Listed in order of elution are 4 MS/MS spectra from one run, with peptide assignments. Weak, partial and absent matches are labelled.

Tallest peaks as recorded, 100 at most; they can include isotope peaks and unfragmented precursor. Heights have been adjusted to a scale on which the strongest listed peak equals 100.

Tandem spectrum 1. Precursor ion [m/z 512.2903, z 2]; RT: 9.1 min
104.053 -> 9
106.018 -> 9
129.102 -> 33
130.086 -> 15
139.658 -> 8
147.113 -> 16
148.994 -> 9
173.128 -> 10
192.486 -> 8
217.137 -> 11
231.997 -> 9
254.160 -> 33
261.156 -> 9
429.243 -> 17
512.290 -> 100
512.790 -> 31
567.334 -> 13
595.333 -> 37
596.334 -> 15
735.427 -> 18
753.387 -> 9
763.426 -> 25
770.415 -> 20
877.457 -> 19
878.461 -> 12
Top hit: PRPPFPANK [99%]
Chemical formula: C48H74N14O11
Explained intensity: 86%
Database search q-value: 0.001
Organism: Eubacterium maltosivorans
Peaks accounted for:
y1-H2O: 129.102
y1-NH3: 130.086
y1: 147.113
b2: 254.160
y2: 261.156
y4: 429.243
precursor^2+: 512.290
precursor^2+ isotope: 512.790
a5: 567.334
b5: 595.333
b5 isotope: 596.334
a7: 735.427
y7-NH3: 753.387
b7: 763.426
y7: 770.415
b8: 877.457
b8 isotope: 878.461

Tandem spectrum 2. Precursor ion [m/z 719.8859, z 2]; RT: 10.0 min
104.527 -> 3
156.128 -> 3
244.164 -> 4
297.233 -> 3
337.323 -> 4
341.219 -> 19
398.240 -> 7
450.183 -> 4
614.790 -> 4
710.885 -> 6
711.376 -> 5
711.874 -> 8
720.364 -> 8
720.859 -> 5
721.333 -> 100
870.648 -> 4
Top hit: YKPKTVGCYGPPK as its M+1 isotope [40%]
Peaks accounted for:
y2: 244.164
y3: 341.219
y4: 398.240

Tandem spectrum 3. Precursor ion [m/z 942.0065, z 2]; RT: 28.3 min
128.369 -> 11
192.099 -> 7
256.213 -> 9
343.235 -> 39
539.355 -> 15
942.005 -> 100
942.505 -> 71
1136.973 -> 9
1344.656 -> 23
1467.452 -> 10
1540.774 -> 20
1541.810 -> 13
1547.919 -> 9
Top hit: AAQAAGRFDDEIVPVPVK [60%]
Peaks accounted for:
y3: 343.235
y5: 539.355
precursor^2+: 942.005
precursor^2+ isotope: 942.505
b13: 1344.656
b15: 1540.774

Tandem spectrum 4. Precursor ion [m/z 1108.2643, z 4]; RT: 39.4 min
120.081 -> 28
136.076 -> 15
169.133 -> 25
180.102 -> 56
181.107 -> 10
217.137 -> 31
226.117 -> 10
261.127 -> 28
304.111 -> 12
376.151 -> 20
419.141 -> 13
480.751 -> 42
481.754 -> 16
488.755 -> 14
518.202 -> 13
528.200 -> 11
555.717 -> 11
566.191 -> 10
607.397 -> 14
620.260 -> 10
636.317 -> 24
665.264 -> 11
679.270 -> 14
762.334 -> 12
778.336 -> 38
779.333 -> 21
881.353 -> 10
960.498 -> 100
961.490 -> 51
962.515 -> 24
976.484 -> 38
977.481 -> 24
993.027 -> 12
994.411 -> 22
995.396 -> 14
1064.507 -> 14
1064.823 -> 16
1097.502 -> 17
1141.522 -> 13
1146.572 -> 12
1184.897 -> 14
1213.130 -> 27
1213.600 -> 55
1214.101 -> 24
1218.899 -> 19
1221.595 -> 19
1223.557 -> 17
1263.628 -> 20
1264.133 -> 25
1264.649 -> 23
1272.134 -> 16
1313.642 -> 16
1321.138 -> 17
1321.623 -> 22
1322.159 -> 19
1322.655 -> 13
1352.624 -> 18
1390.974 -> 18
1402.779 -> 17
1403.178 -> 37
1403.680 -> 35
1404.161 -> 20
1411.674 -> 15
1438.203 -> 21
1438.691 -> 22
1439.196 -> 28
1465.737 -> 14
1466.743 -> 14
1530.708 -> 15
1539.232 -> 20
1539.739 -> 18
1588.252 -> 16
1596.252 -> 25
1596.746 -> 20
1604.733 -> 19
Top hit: LM(ox)DTSDVTDFVNNSAYDTPDLDKTKEDFYLPQVAMC(pam)LK [35%]
Peaks accounted for:
imm(F): 120.081
imm(Y): 136.076
b2: 261.127
b3: 376.151
int. DTSD: 419.141
y8^2+: 480.751
y5: 636.317
b6: 679.270
b7: 778.336
b7 isotope: 779.333
y8: 960.498
y16^2+: 993.027
b9: 994.411
y20^2+: 1213.130
y21^2+: 1263.628
y21^2+ isotope: 1264.133
y22^2+: 1321.138
b36^3+: 1390.974
y24^2+: 1438.203

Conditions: The sample was taken from Eubacterium maltosivorans. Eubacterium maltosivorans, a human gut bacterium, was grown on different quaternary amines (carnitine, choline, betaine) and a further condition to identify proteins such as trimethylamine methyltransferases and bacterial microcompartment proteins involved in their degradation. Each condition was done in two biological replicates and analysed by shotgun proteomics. Cell pellets were sonicated, reduced (DTT), denatured (urea), alkylated (acrylamide), cleaned up by PAC on speedbeads, trypsin-digested overnight; peptides analysed by nanoLC-MS/MS on an Orbitrap Exploris 480. Digestion enzyme: trypsin. Instrument used: Orbitrap Exploris 480. Fragmentation used: HCD.